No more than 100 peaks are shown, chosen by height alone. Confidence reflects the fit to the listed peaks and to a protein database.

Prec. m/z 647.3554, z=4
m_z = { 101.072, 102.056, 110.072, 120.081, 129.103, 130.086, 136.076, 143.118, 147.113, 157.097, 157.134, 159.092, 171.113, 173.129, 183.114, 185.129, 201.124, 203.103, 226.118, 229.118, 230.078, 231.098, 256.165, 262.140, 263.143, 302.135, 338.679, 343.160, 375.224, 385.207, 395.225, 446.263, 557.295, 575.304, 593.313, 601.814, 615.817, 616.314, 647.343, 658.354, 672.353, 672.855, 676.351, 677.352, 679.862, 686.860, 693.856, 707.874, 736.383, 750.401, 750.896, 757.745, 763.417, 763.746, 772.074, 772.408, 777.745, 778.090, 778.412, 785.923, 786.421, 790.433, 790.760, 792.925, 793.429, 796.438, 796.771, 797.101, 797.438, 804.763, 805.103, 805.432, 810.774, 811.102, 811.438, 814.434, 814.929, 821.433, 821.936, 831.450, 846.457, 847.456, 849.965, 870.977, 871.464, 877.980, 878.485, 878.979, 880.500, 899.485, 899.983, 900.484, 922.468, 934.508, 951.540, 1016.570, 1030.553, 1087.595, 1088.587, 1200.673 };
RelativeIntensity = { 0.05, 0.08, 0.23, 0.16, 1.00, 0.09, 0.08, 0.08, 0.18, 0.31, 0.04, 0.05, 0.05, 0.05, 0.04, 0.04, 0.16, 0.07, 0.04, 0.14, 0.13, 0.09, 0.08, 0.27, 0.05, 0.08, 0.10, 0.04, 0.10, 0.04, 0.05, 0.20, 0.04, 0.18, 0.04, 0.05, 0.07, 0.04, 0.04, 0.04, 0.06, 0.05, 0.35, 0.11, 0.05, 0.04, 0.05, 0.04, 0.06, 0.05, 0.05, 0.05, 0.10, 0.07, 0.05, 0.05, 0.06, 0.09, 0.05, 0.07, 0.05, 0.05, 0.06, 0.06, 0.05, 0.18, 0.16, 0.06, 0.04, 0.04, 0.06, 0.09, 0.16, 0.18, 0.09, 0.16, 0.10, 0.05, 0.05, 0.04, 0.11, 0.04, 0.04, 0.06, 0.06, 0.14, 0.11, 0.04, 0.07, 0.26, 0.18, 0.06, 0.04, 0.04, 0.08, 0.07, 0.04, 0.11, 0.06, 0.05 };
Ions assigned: 129.103 -> a2+; 676.351 -> y6+; 157.097 -> b2+; 262.140 -> y2+; 899.485 -> b17++; 110.072 -> imm(H); 446.263 -> y4+; 811.102 -> y22+++ isotope; 575.304 -> y5+; 147.113 -> y1+; 899.983 -> b17++ isotope; 814.434 -> b15++; 810.774 -> y22+++; 201.124 -> internal VT; 229.118 -> internal VE; 1087.595 -> y11+; 677.352 -> y6+ isotope; 846.457 -> y8+; 375.224 -> y3+; 338.679 -> y6++; 814.929 -> b15++ isotope; 130.086 -> y1-NH3+; 811.438 -> y22+++ 2nd isotope; 231.098 -> internal TE; 102.056 -> imm(E); 256.165 -> b3+; 143.118 -> internal GL-CO; 302.135 -> internal TEA; 1016.570 -> y10+; 785.923 -> b14++; 203.103 -> internal TE-CO; 870.977 -> b16++; 777.745 -> y21+++; 900.484 -> b17++ 2nd isotope; 101.072 -> imm(Q); 1200.673 -> y12+; 750.401 -> b13++; 171.113 -> internal GL; 173.129 -> internal VT-CO; 395.225 -> y7++; 263.143 -> y2+ isotope; 786.421 -> b14++ isotope; 693.856 -> b12++; 750.896 -> b13++ isotope; 183.114 -> internal VT-H2O; 557.295 -> y5-H2O+; 157.134 -> internal LA-CO; 385.207 -> b4+; 847.456 -> y8+ isotope; 185.129 -> internal LA
Peptide matches:
  GVVEVTHDLQK[+43.0058]HLAGLGLTEAIDK: 0.90
  [+43.0058]-GVVEVTHDLQKHLAGLGLTEAIDK: 0.05
Modified residues: carbamylation on K11; Calculated monoisotopic mass: 2585.3813 Da; Mass error: +4.3 ppm; Intensity explained: 66%; Bond coverage: 15 of 23; Organism: Homo sapiens; Measured neutral mass: 2585.392 Da; Residues the ladder does not order: G1-V2, V5-H12

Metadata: Sample: Homo sapiens. Conditions of this sample: material: cell line; strain: TOV112D. Cleaved with trypsin. How were the ions fragmented? By HCD.